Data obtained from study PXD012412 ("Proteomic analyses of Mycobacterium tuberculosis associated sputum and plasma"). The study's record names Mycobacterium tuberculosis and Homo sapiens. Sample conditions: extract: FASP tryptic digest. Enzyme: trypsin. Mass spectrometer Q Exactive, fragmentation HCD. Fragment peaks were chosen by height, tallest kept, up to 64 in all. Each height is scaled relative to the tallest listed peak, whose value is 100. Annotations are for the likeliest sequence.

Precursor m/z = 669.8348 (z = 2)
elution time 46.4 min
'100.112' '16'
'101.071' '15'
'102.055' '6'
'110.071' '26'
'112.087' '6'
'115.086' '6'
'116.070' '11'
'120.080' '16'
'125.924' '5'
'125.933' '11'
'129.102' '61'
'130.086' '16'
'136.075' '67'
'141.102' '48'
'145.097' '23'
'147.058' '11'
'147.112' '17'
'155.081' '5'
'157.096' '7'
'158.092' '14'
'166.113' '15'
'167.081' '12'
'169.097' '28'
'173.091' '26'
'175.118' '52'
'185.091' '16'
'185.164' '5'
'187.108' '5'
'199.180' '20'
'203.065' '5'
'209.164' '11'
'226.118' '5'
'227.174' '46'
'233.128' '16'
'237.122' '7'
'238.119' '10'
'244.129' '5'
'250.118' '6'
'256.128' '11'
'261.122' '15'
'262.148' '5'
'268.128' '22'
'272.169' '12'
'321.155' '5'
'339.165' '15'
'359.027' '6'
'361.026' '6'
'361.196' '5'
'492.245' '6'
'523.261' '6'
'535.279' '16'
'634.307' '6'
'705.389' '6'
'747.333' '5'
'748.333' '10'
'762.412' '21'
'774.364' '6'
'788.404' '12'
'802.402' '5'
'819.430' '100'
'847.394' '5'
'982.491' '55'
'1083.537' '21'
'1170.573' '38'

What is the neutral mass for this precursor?
1337.655 Da = 2 × (m/z − 1.00728).

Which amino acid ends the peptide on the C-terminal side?
Arginine (R)

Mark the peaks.
112.087 (imm. R-NH3) | 136.075 (imm. Y) | 141.102 (a2) | 157.096 (PS-CO internal) | 158.092 (y1-NH3) | 167.081 (PS-H2O internal) | 169.097 (b2) | 175.118 (y1) | 185.091 (PS internal) | 187.108 (SV internal) | 238.119 (b3-H2O) | 256.128 (b3) | 262.148 (y2) | 339.165 (b4-H2O) | 535.279 (y5) | 634.307 (y13++) | 705.389 (y7) | 762.412 (y8) | 802.402 (y9-NH3) | 819.430 (y9) | 982.491 (y10) | 1083.537 (y11) | 1170.573 (y12)

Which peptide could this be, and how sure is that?
APSTYGGGLSVSSR 0.99